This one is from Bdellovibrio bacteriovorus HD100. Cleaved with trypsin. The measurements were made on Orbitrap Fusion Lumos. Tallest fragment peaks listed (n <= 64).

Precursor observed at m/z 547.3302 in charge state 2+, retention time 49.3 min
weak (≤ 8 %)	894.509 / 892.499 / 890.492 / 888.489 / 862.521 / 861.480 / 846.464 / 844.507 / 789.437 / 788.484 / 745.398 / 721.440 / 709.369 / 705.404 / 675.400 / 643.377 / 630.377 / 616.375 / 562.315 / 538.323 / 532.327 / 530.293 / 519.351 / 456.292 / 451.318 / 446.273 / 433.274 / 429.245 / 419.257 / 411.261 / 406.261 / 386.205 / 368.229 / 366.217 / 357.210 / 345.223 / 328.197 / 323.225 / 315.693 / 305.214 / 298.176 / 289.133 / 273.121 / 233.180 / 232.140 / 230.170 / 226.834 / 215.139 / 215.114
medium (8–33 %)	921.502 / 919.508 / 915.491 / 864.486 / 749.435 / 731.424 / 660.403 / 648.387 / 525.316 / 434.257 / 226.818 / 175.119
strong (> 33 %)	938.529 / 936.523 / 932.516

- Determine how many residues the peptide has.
  Number of residues: 7.

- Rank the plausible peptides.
  (tmtpro)-EITTLGR (0.90) or (tmtpro)-ELTTLGR (0.05)

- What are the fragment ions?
  434.26 b1+, 660.40 y6+, 175.12 y1+, 749.44 b4+, 731.42 b4-H2O+, 648.39 b3+, 538.32 parent-H2O++, 215.11 y2-NH3+, 630.38 b3-H2O+, 862.52 b5+, 345.22 y3+, 519.35 a2+, 328.20 y3-NH3+, 406.26 a1+, 446.27 y4+, 305.21 intact tag, 232.14 y2+, 721.44 a4+, 844.51 b5-H2O+, 530.29 y5-NH3+, 429.25 y4-NH3+, 643.38 y6-NH3+

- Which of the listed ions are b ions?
  b1, b3, b4 and b5.

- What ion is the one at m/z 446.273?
  At m/z 446.273: y4+, corresponding to the last 4 residues (TLGR), charge 1+.